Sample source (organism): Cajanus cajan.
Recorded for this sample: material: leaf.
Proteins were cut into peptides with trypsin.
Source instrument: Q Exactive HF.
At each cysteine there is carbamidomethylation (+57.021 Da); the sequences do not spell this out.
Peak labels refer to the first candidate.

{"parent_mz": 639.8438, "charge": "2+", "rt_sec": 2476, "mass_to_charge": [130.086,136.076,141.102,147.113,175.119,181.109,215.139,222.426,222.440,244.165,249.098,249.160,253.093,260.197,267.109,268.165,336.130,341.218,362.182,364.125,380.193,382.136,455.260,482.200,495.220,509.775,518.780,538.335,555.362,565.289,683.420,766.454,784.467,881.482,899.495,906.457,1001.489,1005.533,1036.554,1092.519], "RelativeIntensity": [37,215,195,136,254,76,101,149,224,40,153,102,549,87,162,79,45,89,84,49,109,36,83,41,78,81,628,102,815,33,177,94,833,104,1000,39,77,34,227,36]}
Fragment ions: 175.119 (y1 +R), 555.362 (y5), 683.420 (y6 +Q), 784.467 (y7 +T), 899.495 (y8 +D), 1036.554 (y9 +H), 518.780 (y9++), 380.193 (b3 +LEH), 495.220 (b4 +D), 538.335 (y5-NH3), 766.454 (y7-H2O), 881.482 (y8-H2O), 509.775 (y9-H2O++), 362.182 (b3-H2O), 215.139 (a2), 249.098 (internal-EH-H2O), 253.093 (internal-HD), 267.109 (internal-EH), 268.165 (internal-PGL), 364.125 (internal-EHD-H2O), 382.136 (internal-EHD), 482.200 (internal-HDTQ)
Best hit: LEHDTQPGLLR
Certainty: confident, 99%
Modifications: none | Mass error: +0.2 ppm | Source protein: Dihydroflavonol-4-reductase (KK1_020433, A0A151UA93) | Position in protein: 274-284 | Measured neutral mass: 1277.673 Da